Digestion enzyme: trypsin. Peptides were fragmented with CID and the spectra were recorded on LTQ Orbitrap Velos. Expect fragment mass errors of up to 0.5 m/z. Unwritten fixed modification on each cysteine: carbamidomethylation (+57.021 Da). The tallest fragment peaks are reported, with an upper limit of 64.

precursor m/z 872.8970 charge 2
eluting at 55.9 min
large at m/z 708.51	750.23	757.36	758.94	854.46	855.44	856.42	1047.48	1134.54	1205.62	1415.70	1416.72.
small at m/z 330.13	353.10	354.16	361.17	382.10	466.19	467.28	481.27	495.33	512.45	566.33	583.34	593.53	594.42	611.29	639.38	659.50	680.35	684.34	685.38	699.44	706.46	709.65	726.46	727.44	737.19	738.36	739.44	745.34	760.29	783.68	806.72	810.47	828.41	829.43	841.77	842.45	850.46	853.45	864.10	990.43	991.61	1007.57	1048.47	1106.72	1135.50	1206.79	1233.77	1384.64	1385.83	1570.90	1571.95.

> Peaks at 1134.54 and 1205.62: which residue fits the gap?
The distance between the peaks is 71.08, which fits the residue mass of alanine (A), 71.04.

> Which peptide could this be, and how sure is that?
PMTPLASGHDVYDADR, 99%

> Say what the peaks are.
361.17 y(3)+, 639.38 y(5)+, 738.36 y(6)+, 853.45 y(7)+, 990.43 y(8)+, 1047.48 y(9)+, 1134.54 y(10)+, 1205.62 y(11)+, 1415.70 y(13)+, 708.51 y(13)++, 758.94 y(14)++, 330.13 b(3)+, 611.29 b(6)+, 1007.57 b(10)+, 1106.72 b(11)+, 1384.64 b(13)+, 699.44 y(13)-H2O++, 680.35 b(7)-H2O+, 583.34 a(6)+, 864.10 precursor-H2O++, 739.44 y(6)+ isotope, 991.61 y(8)+ isotope, 1048.47 y(9)+ isotope, 1135.50 y(10)+ isotope, 1206.79 y(11)+ isotope, 1385.83 b(13)+ isotope, 1416.72 y(13)+ isotope